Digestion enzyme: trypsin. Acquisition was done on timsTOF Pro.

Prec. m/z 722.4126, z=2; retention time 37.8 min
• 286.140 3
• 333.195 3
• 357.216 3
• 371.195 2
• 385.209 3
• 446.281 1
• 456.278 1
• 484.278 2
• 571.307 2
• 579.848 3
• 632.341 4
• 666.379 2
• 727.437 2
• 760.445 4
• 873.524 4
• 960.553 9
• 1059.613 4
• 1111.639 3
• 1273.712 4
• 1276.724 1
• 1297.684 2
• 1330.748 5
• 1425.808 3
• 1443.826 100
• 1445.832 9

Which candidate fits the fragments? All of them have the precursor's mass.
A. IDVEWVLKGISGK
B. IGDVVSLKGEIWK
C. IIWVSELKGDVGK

Answer: B
Matched b and y ion counts: 1 for A, 15 for B and 2 for C.

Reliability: 99%
Explained peaks: b_3 = 286.140, y_2 = 333.195, a_4 = 357.216, int GDVV = 371.195, b_4 = 385.209, y_3 = 446.281, b_5 = 484.278, b_6 = 571.307, y_10^2+ = 579.848, y_5 = 632.341, b_7-18 = 666.379, y_6 = 760.445, y_7 = 873.524, y_8 = 960.553, y_9 = 1059.613, b_11 = 1111.639, y_11 = 1273.712, y_12 = 1330.748, prec = 1443.826